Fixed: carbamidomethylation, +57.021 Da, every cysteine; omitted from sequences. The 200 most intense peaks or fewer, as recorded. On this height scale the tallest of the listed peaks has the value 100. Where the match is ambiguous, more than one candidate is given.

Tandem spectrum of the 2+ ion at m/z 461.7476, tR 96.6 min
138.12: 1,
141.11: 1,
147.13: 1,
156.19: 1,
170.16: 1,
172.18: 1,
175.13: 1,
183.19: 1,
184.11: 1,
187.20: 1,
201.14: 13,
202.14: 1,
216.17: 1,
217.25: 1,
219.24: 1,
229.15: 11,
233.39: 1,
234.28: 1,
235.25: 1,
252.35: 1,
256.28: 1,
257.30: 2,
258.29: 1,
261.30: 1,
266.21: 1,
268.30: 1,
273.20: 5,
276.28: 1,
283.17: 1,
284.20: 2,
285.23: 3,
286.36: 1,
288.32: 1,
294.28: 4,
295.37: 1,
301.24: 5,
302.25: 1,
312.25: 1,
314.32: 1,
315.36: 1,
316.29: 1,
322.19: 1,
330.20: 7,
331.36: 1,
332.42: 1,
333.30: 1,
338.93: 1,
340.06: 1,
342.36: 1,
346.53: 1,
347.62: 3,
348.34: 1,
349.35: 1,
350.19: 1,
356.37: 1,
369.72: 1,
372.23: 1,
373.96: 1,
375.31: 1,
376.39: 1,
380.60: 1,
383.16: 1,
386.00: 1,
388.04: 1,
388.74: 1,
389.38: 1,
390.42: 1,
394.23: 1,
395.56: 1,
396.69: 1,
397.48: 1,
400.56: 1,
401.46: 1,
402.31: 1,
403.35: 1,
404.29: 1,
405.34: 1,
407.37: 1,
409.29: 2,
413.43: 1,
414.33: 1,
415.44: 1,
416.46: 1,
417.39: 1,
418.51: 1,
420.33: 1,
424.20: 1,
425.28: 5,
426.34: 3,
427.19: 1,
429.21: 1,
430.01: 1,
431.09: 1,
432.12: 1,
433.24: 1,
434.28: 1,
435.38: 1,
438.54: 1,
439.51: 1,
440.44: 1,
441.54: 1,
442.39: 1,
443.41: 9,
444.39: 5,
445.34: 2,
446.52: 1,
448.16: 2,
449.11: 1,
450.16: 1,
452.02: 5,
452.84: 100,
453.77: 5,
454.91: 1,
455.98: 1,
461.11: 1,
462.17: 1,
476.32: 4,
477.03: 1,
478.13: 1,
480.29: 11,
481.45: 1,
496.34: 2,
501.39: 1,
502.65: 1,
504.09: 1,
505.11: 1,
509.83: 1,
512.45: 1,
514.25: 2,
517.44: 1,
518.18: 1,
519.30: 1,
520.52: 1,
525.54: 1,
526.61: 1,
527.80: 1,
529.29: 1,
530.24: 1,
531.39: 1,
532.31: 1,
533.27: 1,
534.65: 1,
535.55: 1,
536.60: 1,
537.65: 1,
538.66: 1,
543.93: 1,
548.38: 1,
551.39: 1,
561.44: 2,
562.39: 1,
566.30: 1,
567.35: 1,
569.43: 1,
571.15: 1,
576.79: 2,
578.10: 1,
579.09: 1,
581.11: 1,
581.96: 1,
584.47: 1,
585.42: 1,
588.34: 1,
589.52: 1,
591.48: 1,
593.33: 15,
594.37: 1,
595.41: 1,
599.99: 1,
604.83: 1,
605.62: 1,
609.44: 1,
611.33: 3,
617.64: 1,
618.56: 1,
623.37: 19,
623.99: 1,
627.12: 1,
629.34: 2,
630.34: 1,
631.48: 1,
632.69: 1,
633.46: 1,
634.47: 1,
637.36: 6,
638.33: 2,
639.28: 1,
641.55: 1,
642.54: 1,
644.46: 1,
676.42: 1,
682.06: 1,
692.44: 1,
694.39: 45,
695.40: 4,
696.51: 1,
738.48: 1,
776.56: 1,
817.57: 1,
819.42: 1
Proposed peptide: DLTIADFK, 99%
Mods: none
Calculated monoisotopic mass: 921.4807 Da
Precursor error: -0.1 ppm
Share of listed intensity explained: 59%
Backbone bonds with an ion: 5 of 7
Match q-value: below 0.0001
Precursor neutral mass: 921.481 Da
Residues the ladder does not order: D1-L2, F7-K8
Annotated peaks:
precursor-H2O++	452.84
y6	694.39
y5	593.33
a2	201.14
b2	229.15
y4	480.29
b4	443.41
b3	330.20
b4-H2O	425.28
y2	294.28
y6 iso1	695.40
b6-H2O	611.33
y3	409.29
y5 iso1	594.37
y4 iso1	481.45

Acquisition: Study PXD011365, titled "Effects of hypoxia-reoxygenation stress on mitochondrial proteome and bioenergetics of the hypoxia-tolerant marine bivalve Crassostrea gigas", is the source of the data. Sample organism: Magallana gigas. Experimental condition: material: gill mitochondria; extract: phosphoprotein-enriched mitochondrial proteins. enzyme=trypsin. These are CID spectra. The fragment scans are low resolution (about ±0.5 m/z).